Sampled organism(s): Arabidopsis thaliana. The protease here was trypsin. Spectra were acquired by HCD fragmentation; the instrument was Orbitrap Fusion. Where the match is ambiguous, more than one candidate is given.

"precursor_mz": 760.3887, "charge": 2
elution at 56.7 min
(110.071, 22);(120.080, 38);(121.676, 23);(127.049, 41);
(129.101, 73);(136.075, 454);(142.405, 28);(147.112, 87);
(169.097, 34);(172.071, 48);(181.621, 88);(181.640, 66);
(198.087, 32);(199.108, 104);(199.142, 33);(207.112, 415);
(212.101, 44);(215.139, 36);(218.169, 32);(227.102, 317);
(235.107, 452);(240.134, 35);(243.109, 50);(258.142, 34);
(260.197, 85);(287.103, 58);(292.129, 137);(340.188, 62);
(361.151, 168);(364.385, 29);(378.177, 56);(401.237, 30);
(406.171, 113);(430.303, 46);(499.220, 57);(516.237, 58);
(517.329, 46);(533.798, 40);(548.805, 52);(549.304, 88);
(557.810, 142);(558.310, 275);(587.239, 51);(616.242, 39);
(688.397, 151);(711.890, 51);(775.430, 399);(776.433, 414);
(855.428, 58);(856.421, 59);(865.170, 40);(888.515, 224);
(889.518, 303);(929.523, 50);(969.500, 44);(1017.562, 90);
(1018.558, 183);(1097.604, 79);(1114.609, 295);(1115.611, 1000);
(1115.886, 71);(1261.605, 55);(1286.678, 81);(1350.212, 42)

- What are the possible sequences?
  * YAGNPEISGNSGILK (99%)

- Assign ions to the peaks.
  147.112 is y1; 260.197 is y2; 430.303 is y4; 517.329 is y5; 688.397 is y7; 775.430 is y8; 888.515 is y9; 1017.562 is y10; 1114.609 is y11; 557.810 is y11++; 235.107 is b2; 292.129 is b3; 406.171 is b4; 129.101 is y1-H2O; 548.805 is y11-H2O++; 549.304 is y11-NH3++; 207.112 is a2; 378.177 is a4; 172.071 is int(GN); 199.108 is int(PE-CO); 212.101 is int(NP); 227.102 is int(PE); 243.109 is int(AGN); 340.188 is int(PEI); 136.075 is imm Y